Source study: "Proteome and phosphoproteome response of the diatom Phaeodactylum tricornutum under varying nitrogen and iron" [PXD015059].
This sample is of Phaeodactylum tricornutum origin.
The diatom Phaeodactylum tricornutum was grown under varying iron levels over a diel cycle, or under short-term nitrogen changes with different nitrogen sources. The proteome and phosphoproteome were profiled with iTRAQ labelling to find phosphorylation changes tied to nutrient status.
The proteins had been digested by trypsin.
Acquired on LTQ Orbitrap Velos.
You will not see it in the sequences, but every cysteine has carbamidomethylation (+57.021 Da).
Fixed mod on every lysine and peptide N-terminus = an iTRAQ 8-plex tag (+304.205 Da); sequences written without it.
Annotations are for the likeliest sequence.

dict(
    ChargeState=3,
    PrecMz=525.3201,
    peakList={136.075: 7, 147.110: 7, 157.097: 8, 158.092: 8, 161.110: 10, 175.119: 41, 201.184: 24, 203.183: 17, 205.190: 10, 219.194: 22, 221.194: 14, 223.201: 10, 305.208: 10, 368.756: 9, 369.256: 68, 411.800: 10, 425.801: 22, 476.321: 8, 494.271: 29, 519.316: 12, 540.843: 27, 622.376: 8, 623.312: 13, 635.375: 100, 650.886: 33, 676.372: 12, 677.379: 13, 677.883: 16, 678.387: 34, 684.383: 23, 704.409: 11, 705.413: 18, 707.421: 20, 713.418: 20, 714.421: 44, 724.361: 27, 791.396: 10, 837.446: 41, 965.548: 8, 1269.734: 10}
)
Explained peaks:
b1(2+)	369.256
y7	837.446
y1	175.119
b6(2+)	650.886
y4	494.271
y6	724.361
b4(2+)	540.843
b2(2+)	425.801
y5	623.312
precursor-H2O(3+)	519.316
int(GV)	157.097
b3(2+)	476.321
b5(2+)	622.376
y1-NH3	158.092
Y immonium	136.075
Top hit: KLTEYGVR (prob. 99%)
Modified residues: only the fixed ones | Chemical formula: C57[13C]14H120N18[15N]2O19 | Theoretical neutral mass: 1572.9449 Da | Mass error: -4.1 ppm | Intensity explained: 42% | Backbone bonds with an ion: 7 of 7 | Source protein: Small ribosomal subunit protein uS4c (rps4, A0T0H2) | Residues: 43-50 | Organism: Phaeodactylum tricornutum | Observed mass: 1572.938 Da | Stretches of unproven order: none